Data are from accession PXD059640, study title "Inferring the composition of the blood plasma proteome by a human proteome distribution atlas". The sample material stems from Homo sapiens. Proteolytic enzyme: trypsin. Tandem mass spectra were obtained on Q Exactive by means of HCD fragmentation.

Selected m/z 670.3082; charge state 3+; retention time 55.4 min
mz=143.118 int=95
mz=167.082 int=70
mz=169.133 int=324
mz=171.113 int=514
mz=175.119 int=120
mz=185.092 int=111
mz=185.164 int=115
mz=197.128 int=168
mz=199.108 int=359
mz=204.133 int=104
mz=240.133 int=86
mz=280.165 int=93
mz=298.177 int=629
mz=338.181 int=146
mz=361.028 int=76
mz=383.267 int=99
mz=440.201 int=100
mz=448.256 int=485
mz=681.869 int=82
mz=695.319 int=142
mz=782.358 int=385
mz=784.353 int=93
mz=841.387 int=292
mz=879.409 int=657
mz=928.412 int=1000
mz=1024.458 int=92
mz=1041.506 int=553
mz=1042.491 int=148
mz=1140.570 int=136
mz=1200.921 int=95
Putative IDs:
- VASMAQSAPSEAPSC[+57.0215]SPFGK (confidence 90%)
Elemental formula: C84H133N23O30S2; Error: -0.1 ppm; Matched intensity: 35%; Bonds covered: 6 of 19; Protein match: 55 kDa erythrocyte membrane protein (MPP1, Q00013); Position in protein: 228-247; Organism: Homo sapiens; Observed mass: 2007.903 Da; Order not shown by the fragments: V1-A2, S3-A12, C15-S16, P17-F18, G19-K20
Explained peaks: a2 (143.118), b2 (171.113), y2 (204.133), b3-H2O (240.133), y8²⁺ (440.201), y4 (448.256), y6 (695.319), y7 (782.358), y8 (879.409)